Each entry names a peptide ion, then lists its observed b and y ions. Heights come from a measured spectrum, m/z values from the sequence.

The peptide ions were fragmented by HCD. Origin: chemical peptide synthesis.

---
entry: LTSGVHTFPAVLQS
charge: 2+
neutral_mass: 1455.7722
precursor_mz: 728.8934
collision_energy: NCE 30
peaks:
  - {mz: 106.050, intensity: 50, label: "y1"}
  - {mz: 215.139, intensity: 70, label: "b2"}
  - {mz: 234.108, intensity: 430, label: "y2"}
  - {mz: 347.193, intensity: 150, label: "y3"}
  - {mz: 422.222, intensity: 20, label: "b8(2+)"}
  - {mz: 470.748, intensity: 50, label: "b9(2+)"}
  - {mz: 506.267, intensity: 170, label: "b10(2+)"}
  - {mz: 517.298, intensity: 10, label: "y5"}
  - {mz: 555.801, intensity: 170, label: "b11(2+)"}
  - {mz: 595.320, intensity: 110, label: "b6"}
  - {mz: 612.343, intensity: 30, label: "b12(2+)"}
  - {mz: 614.351, intensity: 60, label: "y6"}
  - {mz: 696.367, intensity: 170, label: "b7"}
  - {mz: 843.436, intensity: 430, label: "b8"}
  - {mz: 940.489, intensity: 30, label: "b9"}
  - {mz: 1011.526, intensity: 549, label: "b10"}
  - {mz: 1110.594, intensity: 999, label: "b11"}
  - {mz: 1223.678, intensity: 460, label: "b12"}

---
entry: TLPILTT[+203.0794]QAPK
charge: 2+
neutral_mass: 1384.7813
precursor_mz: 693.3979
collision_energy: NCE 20
peaks:
  - {mz: 215.139, intensity: 100, label: "b2"}
  - {mz: 244.166, intensity: 20, label: "y2"}
  - {mz: 312.192, intensity: 10, label: "b3"}
  - {mz: 425.276, intensity: 20, label: "b4"}
  - {mz: 538.360, intensity: 30, label: "b5"}
  - {mz: 586.332, intensity: 999, label: "y9(2+)"}
  - {mz: 747.388, intensity: 20, label: "y5"}
  - {mz: 848.436, intensity: 40, label: "y6"}
  - {mz: 961.520, intensity: 40, label: "y7"}
  - {mz: 1171.657, intensity: 100, label: "y9"}

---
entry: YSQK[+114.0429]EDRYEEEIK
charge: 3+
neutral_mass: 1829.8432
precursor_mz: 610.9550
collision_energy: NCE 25
peaks:
  - {mz: 147.113, intensity: 100, label: "y1"}
  - {mz: 251.103, intensity: 130, label: "b2"}
  - {mz: 260.197, intensity: 230, label: "y2"}
  - {mz: 379.161, intensity: 20, label: "b3"}
  - {mz: 483.748, intensity: 50, label: "y7(2+)"}
  - {mz: 511.239, intensity: 30, label: "b7(2+)"}
  - {mz: 518.282, intensity: 20, label: "y4"}
  - {mz: 541.262, intensity: 180, label: "y8(2+)"}
  - {mz: 592.770, intensity: 20, label: "b8(2+)"}
  - {mz: 605.783, intensity: 150, label: "y9(2+)"}
  - {mz: 621.299, intensity: 30, label: "b4"}
  - {mz: 657.291, intensity: 30, label: "b9(2+)"}
  - {mz: 721.813, intensity: 60, label: "b10(2+)"}
  - {mz: 726.852, intensity: 330, label: "y10(2+)"}
  - {mz: 750.342, intensity: 30, label: "b5"}
  - {mz: 786.334, intensity: 340, label: "b11(2+)"}
  - {mz: 790.881, intensity: 589, label: "y11(2+)"}
  - {mz: 810.388, intensity: 10, label: "y6"}
  - {mz: 834.397, intensity: 999, label: "y12(2+)"}
  - {mz: 842.876, intensity: 50, label: "b12(2+)"}

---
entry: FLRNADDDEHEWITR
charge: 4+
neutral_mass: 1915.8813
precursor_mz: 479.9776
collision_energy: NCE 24
peaks:
  - {mz: 175.119, intensity: 20, label: "y1"}
  - {mz: 261.160, intensity: 59, label: "b2"}
  - {mz: 266.156, intensity: 39, label: "b4(2+)"}
  - {mz: 276.167, intensity: 78, label: "y2"}
  - {mz: 301.674, intensity: 59, label: "b5(2+)"}
  - {mz: 359.188, intensity: 215, label: "b6(2+)"}
  - {mz: 389.251, intensity: 78, label: "y3"}
  - {mz: 405.179, intensity: 39, label: "b10(3+)"}
  - {mz: 416.701, intensity: 39, label: "b7(2+)"}
  - {mz: 421.219, intensity: 59, label: "y6(2+)"}
  - {mz: 439.190, intensity: 20, label: "y10(3+)"}
  - {mz: 448.193, intensity: 39, label: "b11(3+)"}
  - {mz: 474.215, intensity: 59, label: "b8(2+)"}
  - {mz: 485.741, intensity: 215, label: "y7(2+)"}
  - {mz: 531.304, intensity: 78, label: "b4"}
  - {mz: 543.254, intensity: 176, label: "y8(2+)"}
  - {mz: 552.917, intensity: 803, label: "y13(3+)"}
  - {mz: 575.330, intensity: 137, label: "y4"}
  - {mz: 590.612, intensity: 999, label: "y14(3+)"}
  - {mz: 600.768, intensity: 548, label: "y9(2+)"}
  - {mz: 607.265, intensity: 39, label: "b10(2+)"}
  - {mz: 658.281, intensity: 353, label: "y10(2+)"}
  - {mz: 671.787, intensity: 39, label: "b11(2+)"}
  - {mz: 693.800, intensity: 20, label: "y11(2+)"}
  - {mz: 704.373, intensity: 98, label: "y5"}
  - {mz: 717.368, intensity: 20, label: "b6"}